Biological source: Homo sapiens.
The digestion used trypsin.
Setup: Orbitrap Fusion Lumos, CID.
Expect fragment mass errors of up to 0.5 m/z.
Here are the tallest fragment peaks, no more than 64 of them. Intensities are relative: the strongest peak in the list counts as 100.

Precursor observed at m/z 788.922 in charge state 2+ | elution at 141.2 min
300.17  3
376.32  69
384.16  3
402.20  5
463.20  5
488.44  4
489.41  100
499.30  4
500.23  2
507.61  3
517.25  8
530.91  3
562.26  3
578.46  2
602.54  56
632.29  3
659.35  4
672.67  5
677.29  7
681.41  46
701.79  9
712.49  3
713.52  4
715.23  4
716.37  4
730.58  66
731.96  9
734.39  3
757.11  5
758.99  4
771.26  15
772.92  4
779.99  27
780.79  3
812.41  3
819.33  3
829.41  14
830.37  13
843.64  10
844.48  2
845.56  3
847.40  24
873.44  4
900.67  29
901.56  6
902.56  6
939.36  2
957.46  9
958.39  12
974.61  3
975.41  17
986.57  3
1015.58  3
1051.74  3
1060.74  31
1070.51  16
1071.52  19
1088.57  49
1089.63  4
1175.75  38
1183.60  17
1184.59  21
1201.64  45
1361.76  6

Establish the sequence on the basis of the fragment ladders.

Precursor at m/z 788.922 and 2+, hence neutral mass 1575.829 Da.

Stepping through the y ions from the C-terminus, beginning from water plus a proton (19.018):
y1 376.32: +357.30 = K(+229.16)
y2 489.41: +113.09 = L/I
y3 602.54: +113.13 = L/I
y4 730.58: +128.04 = Q
y5 843.64: +113.06 = L/I
y6 900.67: +57.03 = G
y7 1060.74: +160.07 = C(+57.02)
y8 1175.75: +115.01 = D
y9 1361.76: +186.01 = W
MH+ exceeds the last y ion by 215.08, corresponding to a gap, perhaps N + T, or Q + S

In the b series, reading runs from the N-terminus and begins at a proton (1.007):
b 402.20: +401.19 = a gap of unknown composition
b 517.25: +115.05 = D
b 677.29: +160.04 = C(+57.02)
b 734.39: +57.10 = G
b 847.40: +113.01 = L/I
b 975.41: +128.01 = Q
b 1088.57: +113.16 = L/I
b 1201.64: +113.07 = L/I
Mass difference, last b ion to MH+ minus H2O: 357.19 = K(+229.16)

That gives [gap 215.08]WDC(cam)GLQLLK(tmt); these steps do not settle the rest. Read L as L or I.

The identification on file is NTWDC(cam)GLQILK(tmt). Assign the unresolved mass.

NT accounts for the 215.08 gap (calc. 215.091).
The whole peptide comes to 1575.828 Da, against 1575.829 measured.

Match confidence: near certain
Labelled peaks: [(376.32, "y1"), (489.41, "y2"), (602.54, "y3"), (730.58, "y4"), (843.64, "y5"), (900.67, "y6"), (1060.74, "y7"), (530.91, "y7 2+"), (1175.75, "y8"), (1361.76, "y9"), (681.41, "y9 2+"), (731.96, "y10 2+"), (402.20, "b3"), (517.25, "b4"), (677.29, "b5"), (734.39, "b6"), (847.40, "b7"), (975.41, "b8"), (1088.57, "b9"), (1201.64, "b10"), (712.49, "y4-H2O"), (713.52, "y4-NH3"), (384.16, "b3-H2O"), (499.30, "b4-H2O"), (659.35, "b5-H2O"), (829.41, "b7-H2O"), (957.46, "b8-H2O"), (958.39, "b8-NH3"), (1070.51, "b9-H2O"), (1071.52, "b9-NH3"), (1183.60, "b10-H2O"), (1184.59, "b10-NH3"), (779.99, "parent-H2O 2+"), (844.48, "y5 isotope"), (901.56, "y6 isotope"), (1089.63, "b9 isotope")]